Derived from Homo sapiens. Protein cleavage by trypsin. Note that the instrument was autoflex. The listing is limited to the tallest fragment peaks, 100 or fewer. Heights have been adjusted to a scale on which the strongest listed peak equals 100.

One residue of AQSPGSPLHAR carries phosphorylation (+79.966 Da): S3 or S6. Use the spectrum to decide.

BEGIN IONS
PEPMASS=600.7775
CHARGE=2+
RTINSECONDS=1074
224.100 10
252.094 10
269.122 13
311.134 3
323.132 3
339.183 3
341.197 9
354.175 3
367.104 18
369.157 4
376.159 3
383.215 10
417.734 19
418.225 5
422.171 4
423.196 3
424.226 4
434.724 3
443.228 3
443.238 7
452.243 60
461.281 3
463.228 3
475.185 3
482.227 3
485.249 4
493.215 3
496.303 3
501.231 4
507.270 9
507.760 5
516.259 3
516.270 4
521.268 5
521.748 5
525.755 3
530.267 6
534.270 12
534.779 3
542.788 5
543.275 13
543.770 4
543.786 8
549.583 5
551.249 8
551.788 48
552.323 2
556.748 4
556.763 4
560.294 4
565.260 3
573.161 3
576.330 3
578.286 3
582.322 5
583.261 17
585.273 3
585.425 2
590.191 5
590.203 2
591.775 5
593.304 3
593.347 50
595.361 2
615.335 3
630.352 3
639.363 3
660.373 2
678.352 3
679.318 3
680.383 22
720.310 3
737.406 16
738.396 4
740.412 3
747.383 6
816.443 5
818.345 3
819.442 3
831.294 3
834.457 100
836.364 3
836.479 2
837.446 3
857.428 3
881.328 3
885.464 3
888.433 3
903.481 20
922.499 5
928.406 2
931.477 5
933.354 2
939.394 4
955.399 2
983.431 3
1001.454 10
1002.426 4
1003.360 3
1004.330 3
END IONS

Agreement with y8(2+) at 417.734, y6 at 680.383 and y8 at 834.457 is found for S3 but not for S6. Modification site S3, peptide AQS(ph)PGSPLHAR.

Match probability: 0.99
Matched peaks: 269.12 (b3-H3PO4) | 367.10 (b3) | 383.22 (y3) | 417.73 (y8(2+)) | 423.20 (b5-H3PO4) | 452.24 (y9-H3PO4(2+)) | 496.30 (y4) | 501.23 (y9(2+)) | 516.27 (y10-H3PO4(2+)) | 551.79 (parent-H3PO4(2+)) | 556.75 (y10-NH3(2+)) | 565.26 (y10(2+)) | 576.33 (y5-NH3) | 590.19 (b6-H2O) | 591.78 (parent-H2O(2+)) | 593.35 (y5) | 680.38 (y6) | 737.41 (y7) | 816.44 (y8-H2O) | 818.35 (b8) | 834.46 (y8) | 857.43 (b9-H3PO4) | 903.48 (y9-H3PO4) | 955.40 (b9) | 1001.45 (y9)